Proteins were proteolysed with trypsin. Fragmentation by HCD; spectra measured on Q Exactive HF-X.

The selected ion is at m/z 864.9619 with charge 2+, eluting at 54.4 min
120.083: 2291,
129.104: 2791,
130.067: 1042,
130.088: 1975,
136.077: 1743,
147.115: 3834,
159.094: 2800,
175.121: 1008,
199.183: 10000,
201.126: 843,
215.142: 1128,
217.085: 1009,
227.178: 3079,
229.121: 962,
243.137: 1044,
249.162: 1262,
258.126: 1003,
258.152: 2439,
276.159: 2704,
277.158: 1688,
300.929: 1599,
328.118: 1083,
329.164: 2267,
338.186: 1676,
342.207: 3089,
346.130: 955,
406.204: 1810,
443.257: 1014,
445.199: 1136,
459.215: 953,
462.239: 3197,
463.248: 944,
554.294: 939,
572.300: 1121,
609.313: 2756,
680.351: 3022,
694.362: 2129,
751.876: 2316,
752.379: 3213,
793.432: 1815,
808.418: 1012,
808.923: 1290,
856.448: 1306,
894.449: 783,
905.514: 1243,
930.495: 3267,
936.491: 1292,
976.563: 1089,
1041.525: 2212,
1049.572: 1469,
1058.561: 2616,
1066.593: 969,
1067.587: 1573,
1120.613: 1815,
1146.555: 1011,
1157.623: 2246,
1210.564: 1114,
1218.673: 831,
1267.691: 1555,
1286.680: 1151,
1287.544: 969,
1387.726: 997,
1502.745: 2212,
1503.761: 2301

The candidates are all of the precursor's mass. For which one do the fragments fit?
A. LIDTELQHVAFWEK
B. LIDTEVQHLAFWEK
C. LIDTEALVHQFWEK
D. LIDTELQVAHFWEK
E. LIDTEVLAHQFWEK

B, namely LIDTEVQHLAFWEK. How many b and y ions match? 18 for A, 22 for B, 16 for C, 16 for D and 17 for E.

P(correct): 0.99
Fragment annotation: a2 199.183; y1 147.115; y7 930.495; y12^2 M+1 752.379; y3 462.239; b3 342.207; b2 227.178; y5 680.351; Imm-W 159.094; y1-H2O 129.104; y4 609.313; y2 276.159; y8 1058.561; y2-H2O 258.152; y12^2 751.876; Imm-F 120.083; y9 1157.623; y8-NH3 1041.525; y12 1502.745; y11^2 694.362; y1-NH3 130.088; y6 793.432; b10 1120.613; b11 1267.691; b9 1049.572; prec-NH3^2 856.448; b8 936.491; y13^2 M+1 808.923; y10 1286.680; int. DTEV 445.199; b5 572.300; int. DTE-H2O 328.118; b4 443.257; y13^2 808.418; int. DT 217.085; y11 1387.726; int. ID 229.121; int. DTE 346.130; int. IDTE 459.215; b5-H2O 554.294; int. ID-CO 201.126